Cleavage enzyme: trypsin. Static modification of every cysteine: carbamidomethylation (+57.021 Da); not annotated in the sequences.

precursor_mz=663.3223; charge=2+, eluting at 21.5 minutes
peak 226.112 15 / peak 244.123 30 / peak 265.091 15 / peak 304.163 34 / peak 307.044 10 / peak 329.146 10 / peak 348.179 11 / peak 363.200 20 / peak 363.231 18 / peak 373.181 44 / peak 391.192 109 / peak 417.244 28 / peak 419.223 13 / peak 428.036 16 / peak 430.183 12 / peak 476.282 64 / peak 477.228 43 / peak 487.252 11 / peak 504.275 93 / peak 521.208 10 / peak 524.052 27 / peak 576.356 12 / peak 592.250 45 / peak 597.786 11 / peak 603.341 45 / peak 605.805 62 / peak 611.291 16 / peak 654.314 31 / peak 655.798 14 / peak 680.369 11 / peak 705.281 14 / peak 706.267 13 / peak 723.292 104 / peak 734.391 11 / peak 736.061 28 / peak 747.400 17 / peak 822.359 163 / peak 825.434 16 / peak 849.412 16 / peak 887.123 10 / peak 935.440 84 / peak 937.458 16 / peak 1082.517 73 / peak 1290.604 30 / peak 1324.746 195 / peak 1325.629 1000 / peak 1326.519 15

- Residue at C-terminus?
  Lysine [K].

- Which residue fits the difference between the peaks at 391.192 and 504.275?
  Here the gap is 113.083, a match for leucine or isoleucine (L/I) with its residue mass of 113.084.

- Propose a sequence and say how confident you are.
  DKFIVMDENSK, probability 99%

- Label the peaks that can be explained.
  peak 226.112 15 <b2-H2O> / peak 244.123 30 <b2> / peak 265.091 15 <none> / peak 304.163 34 <none> / peak 307.044 10 <none> / peak 329.146 10 <none> / peak 348.179 11 <y3> / peak 363.200 20 <a3> / peak 363.231 18 <none> / peak 373.181 44 <b3-H2O> / peak 391.192 109 <b3> / peak 417.244 28 <none> / peak 419.223 13 <none> / peak 428.036 16 <none> / peak 430.183 12 <none> / peak 476.282 64 <a4> / peak 477.228 43 <y4> / peak 487.252 11 <b4-NH3> / peak 504.275 93 <b4> / peak 521.208 10 <none> / peak 524.052 27 <none> / peak 576.356 12 <none> / peak 592.250 45 <y5> / peak 597.786 11 <none> / peak 603.341 45 <b5> / peak 605.805 62 <y10++> / peak 611.291 16 <none> / peak 654.314 31 <p-H2O++> / peak 655.798 14 <none> / peak 680.369 11 <none> / peak 705.281 14 <y6-H2O> / peak 706.267 13 <y6-NH3> / peak 723.292 104 <y6> / peak 734.391 11 <b6> / peak 736.061 28 <none> / peak 747.400 17 <none> / peak 822.359 163 <y7> / peak 825.434 16 <none> / peak 849.412 16 <b7> / peak 887.123 10 <none> / peak 935.440 84 <y8> / peak 937.458 16 <none> / peak 1082.517 73 <y9> / peak 1290.604 30 <none> / peak 1324.746 195 <none> / peak 1325.629 1000 <p> / peak 1326.519 15 <none>

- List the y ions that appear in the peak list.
  y3, y4, y5, y6, y7, y8, y9 and y10.

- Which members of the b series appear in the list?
  b2, b3, b4, b5, b6 and b7.

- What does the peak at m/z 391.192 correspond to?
  m/z 391.192: b3, the first 3 residues (DKF), charge 1+.

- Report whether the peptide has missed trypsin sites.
  1 found, after K2.